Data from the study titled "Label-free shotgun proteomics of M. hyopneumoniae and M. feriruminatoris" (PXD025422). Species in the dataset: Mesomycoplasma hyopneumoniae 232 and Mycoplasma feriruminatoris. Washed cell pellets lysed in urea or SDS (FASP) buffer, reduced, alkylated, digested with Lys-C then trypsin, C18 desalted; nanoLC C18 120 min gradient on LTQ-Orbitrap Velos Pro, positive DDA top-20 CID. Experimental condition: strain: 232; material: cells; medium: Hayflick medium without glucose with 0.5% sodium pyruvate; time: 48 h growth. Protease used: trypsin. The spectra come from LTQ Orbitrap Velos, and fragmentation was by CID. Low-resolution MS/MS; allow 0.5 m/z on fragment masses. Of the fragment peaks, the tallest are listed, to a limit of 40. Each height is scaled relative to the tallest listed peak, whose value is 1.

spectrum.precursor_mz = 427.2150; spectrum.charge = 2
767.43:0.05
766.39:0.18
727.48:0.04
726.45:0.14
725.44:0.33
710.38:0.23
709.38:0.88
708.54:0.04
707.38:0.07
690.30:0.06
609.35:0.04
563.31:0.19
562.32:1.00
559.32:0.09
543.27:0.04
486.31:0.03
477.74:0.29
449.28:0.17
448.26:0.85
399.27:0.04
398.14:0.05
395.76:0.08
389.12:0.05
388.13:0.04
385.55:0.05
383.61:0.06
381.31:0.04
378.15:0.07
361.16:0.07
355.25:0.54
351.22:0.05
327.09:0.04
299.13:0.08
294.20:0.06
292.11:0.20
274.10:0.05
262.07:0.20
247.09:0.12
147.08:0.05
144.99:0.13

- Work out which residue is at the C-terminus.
  K (lysine).

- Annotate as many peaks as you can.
  y1 +K (147.08), y2 +F (294.20), y3 +G (351.22), y4 +P (448.26), y5 +N (562.32), y6 +F (709.38), y6^2 (355.25), y7 +G (766.39), b2 +SG (144.99), b3 +F (292.11), b7 (707.38), b3-H2O (274.10), b4-H2O (388.13), b4-NH3 (389.12), b5-NH3 (486.31), b6-NH3 (543.27), b7-NH3 (690.30), a4 (378.15), y4 isotope (449.28), y5 isotope (563.31), b7 isotope (708.54), y6 isotope (710.38), y7 isotope (767.43)

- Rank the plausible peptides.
  * SGFNPGFK [0.99]

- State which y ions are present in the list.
  y1, y2, y3, y4, y5, y6 and y7.

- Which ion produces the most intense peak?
  That's y5 at m/z 562.32, in other words the last 5 residues (NPGFK), charge 1+.

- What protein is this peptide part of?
  Enolase (eno, Q601S2, Mesomycoplasma hyopneumoniae), residues 233 to 240.

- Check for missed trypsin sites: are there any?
  There are none.